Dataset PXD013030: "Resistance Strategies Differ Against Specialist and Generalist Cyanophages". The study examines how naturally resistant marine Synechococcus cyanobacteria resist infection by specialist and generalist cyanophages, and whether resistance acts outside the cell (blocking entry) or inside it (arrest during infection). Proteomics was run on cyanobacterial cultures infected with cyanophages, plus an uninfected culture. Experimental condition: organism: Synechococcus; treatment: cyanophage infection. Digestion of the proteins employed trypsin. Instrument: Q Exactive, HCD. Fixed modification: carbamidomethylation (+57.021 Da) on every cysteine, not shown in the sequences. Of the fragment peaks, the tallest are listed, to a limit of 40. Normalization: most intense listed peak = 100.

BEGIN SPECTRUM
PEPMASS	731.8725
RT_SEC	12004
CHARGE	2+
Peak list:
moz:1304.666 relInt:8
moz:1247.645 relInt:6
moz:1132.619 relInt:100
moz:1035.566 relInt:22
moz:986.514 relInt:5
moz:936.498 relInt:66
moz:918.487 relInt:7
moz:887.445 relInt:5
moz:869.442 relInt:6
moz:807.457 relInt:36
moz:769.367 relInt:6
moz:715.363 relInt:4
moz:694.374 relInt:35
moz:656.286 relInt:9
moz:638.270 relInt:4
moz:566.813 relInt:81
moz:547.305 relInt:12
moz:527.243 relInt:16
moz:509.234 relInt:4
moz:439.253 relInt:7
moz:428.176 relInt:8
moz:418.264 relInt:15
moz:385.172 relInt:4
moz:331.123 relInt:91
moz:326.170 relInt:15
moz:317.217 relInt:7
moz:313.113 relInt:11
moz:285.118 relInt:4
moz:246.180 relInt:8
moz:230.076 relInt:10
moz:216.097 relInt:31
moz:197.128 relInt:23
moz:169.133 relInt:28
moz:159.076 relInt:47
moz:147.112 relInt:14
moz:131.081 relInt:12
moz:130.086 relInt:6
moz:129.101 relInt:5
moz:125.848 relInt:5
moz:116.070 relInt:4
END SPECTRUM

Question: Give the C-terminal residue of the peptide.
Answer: Lysine, symbol K.

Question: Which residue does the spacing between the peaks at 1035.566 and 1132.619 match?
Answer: The residue mass of proline (P) is 97.053, which matches the gap of 97.053.

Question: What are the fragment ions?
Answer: y1-H2O (129.101), y1-NH3 (130.086), a2 (131.081), y1 (147.112), b2 (159.076), PV-CO internal (169.133), PV internal (197.128), b3 (216.097), GGD internal (230.076), y2 (246.180), b4-H2O (313.113), y3 (317.217), PVE internal (326.170), b4 (331.123), y4 (418.264), b5 (428.176), PVEL internal (439.253), b6-H2O (509.234), b6 (527.243), y5 (547.305), y10++ (566.813), b7-H2O (638.270), b7 (656.286), y6 (694.374), PVELFE internal (715.363), b8 (769.367), y7 (807.457), y8-H2O (918.487), y8 (936.498), y9 (1035.566), y10 (1132.619), y11 (1247.645), y12 (1304.666)

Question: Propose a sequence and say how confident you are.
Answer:
  TGGDPVELFETAVK	high

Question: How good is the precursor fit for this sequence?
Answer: A theoretical m/z of 731.8748 puts the error at -3.2 ppm.

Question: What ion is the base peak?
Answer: m/z 1132.619, ion y10, the last 10 residues (PVELFETAVK), charge 1+.